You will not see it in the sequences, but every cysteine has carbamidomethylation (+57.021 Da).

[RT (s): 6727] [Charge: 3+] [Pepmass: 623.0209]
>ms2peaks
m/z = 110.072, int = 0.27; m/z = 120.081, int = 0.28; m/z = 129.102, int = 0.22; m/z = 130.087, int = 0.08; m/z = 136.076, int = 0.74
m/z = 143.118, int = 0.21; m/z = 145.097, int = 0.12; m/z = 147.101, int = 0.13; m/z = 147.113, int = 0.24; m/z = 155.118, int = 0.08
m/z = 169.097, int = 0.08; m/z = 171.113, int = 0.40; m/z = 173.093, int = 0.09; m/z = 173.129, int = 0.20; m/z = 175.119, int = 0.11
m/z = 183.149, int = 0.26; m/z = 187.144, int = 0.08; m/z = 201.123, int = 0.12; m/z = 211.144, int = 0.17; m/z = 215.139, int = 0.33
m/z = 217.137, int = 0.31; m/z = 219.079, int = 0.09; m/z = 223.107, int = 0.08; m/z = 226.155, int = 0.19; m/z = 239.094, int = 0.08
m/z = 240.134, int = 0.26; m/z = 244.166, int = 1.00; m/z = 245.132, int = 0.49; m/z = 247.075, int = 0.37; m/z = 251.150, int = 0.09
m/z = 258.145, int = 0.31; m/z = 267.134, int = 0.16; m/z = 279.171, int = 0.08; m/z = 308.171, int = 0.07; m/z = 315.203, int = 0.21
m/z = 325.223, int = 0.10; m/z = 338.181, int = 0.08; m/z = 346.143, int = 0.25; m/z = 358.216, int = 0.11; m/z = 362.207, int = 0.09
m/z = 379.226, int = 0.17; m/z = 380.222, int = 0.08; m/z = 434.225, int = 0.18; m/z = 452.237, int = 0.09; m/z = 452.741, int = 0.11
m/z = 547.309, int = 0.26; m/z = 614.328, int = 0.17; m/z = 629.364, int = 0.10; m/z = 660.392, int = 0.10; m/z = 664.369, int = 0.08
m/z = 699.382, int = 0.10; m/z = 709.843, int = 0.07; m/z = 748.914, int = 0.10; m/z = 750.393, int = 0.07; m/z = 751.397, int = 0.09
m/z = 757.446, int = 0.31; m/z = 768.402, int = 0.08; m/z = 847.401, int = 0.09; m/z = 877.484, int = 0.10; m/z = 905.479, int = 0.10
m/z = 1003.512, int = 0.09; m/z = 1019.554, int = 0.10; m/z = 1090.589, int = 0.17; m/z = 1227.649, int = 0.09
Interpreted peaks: 147.113 = y1, 244.166 = y2, 315.203 = y3, 629.364 = y6, 1019.554 = y9, 1090.589 = y10, 1227.649 = y11, 614.328 = y11 2+, 699.382 = y13 2+, 748.914 = y14 2+, 877.484 = y17 2+, 171.113 = b2, 258.145 = b3, 129.102 = y1-H2O, 130.087 = y1-NH3, 226.155 = y2-H2O, 240.134 = b3-H2O, 143.118 = a2, 169.097 = internal AP, 173.129 = internal SL-CO, 201.123 = internal SL, 251.150 = internal LH, 308.171 = internal GLH, 110.072 = Imm-H, 136.076 = Imm-Y
Sequence: LGSLVGLHANYLNSLAPK
Conf.: 0.99
Modified residues: none
Calculated monoisotopic mass: 1866.0363 Da
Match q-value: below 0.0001
Protein match: Cilia- and flagella-associated protein 61 (CFAP61, A8IF44)
Location: 1045-1062
Neutral mass: 1866.041 Da
Order not shown by the fragments: G6-L7, N10-L12, N13-L15

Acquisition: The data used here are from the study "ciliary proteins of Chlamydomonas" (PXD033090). The sample was obtained from Chlamydomonas reinhardtii. Conditions of this sample: strain: 21gr (CC-1690, mt+); genotype: wild type; material: cilia. Enzyme used for proteolysis: trypsin. Data were collected with HCD fragmentation on Q Exactive HF.